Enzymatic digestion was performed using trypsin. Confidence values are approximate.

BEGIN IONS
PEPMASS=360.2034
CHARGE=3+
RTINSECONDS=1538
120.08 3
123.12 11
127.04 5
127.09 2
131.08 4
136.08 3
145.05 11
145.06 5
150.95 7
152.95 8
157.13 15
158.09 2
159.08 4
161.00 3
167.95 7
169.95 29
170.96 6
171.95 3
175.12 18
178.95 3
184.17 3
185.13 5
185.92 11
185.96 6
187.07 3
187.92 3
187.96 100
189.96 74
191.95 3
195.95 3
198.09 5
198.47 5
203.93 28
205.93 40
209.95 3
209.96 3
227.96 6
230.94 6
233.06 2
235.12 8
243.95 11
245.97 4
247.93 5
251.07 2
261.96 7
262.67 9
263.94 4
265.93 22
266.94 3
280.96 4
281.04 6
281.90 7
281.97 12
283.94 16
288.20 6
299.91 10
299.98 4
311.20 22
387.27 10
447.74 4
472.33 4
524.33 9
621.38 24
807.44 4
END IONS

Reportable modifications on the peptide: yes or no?
No.

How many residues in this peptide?
10 residues long.

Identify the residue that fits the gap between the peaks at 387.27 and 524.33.
It works out to 137.06, which fits histidine (H) (residue mass 137.06).

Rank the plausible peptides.
LASGEPHVIR (confidence 99%)

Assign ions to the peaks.
157.13 → a_2
158.09 → y_1-17
175.12 → y_1
185.13 → b_2
262.67 → y_4^2
288.20 → y_2
311.20 → y_5^2
387.27 → y_3
447.74 → y_8^2
524.33 → y_4
621.38 → y_5
807.44 → y_7